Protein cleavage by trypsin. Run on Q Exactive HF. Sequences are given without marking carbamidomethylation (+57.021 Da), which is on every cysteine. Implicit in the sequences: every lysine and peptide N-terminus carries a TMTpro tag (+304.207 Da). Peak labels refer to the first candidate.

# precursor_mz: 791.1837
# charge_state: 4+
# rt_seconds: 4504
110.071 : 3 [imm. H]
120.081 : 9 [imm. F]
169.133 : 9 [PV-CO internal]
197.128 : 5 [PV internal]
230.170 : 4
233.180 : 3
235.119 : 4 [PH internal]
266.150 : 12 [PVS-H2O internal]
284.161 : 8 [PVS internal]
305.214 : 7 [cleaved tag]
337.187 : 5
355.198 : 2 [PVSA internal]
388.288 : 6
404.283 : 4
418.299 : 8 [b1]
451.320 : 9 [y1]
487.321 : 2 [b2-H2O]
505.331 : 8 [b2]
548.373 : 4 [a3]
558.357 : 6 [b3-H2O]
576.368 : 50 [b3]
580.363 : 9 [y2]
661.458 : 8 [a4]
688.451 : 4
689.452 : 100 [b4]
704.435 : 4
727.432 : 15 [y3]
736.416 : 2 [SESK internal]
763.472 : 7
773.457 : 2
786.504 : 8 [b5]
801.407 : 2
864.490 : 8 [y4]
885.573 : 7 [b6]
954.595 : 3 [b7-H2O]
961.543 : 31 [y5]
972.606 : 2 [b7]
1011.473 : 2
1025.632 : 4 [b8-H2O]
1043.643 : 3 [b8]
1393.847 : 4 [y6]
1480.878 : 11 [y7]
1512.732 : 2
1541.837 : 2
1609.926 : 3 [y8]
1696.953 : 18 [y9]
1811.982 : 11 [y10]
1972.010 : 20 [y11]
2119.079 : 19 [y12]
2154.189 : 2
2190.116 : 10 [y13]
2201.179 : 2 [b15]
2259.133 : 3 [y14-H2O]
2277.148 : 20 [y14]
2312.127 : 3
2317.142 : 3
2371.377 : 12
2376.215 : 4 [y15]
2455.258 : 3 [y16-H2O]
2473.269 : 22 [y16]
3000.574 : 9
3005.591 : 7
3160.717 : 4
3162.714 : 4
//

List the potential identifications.
LSAIPVSAFCDSESKPHFEK
Match probability: 0.99